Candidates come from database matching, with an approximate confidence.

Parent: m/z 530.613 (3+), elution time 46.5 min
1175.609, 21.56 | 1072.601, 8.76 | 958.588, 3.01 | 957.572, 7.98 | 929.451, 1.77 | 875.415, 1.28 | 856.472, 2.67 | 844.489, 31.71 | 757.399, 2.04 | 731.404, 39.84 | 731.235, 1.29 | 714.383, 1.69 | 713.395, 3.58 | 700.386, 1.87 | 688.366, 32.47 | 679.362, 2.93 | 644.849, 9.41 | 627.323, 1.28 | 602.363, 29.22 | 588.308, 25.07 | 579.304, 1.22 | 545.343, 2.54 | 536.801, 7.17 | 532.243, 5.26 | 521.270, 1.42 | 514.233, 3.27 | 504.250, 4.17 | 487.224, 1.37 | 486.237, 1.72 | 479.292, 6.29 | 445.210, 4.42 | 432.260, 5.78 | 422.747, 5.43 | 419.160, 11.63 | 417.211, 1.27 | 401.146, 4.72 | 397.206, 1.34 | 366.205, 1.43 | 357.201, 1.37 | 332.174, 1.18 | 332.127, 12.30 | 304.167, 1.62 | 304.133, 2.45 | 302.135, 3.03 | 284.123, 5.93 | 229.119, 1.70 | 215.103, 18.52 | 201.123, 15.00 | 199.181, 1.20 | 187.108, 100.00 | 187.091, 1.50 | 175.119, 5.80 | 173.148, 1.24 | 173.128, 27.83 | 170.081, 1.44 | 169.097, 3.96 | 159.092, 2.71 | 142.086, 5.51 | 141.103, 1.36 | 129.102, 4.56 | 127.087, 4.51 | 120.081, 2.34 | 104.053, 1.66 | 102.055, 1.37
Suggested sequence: DVSLCDLLEGLKER
Confidence in the match: 99%
PTMs: none
Chemical formula: C67H116N18O24S
Cleavages seen: 11 of 13
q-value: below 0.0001
Source protein: Biosynthetic arginine decarboxylase (speA, B2UM33)
Precursor neutral mass: 1588.817 Da
Stretches of unproven order: D1-V2, K12-E13
Peak identities:
mz,ion
187.108,a2
731.404,y6
688.366,y12^2
844.489,y7
602.363,y5
173.128,int. SL-CO
588.308,y10^2
1175.609,y10
215.103,b2
201.123,int. SL
332.127,int. LCD
419.160,int. SLCD
644.849,y11^2
1072.601,y9
957.572,y8
536.801,y9^2
479.292,y8^2
284.123,b3-H2O
175.119,y1
432.260,y3
422.747,y7^2
445.210,int. LCDL
713.395,y6-H2O
302.135,b3
679.362,y12-H2O^2
545.343,y4
304.133,int. SLC
229.119,int. DL
714.383,y6-NH3
366.205,y6^2
102.055,imm E
357.201,y6-H2O^2
397.206,b4-H2O
579.304,y10-H2O^2

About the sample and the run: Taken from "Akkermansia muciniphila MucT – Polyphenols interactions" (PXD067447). The analysed material came from Akkermansia muciniphila ATCC BAA-835. Recorded for this sample: strain: MucT (ATCC BAA-835); material: cells; medium: basal medium; treatment: vehicle control; time: 12 h. The digest was prepared with trypsin. Instrument and fragmentation method: Orbitrap Exploris 480, HCD.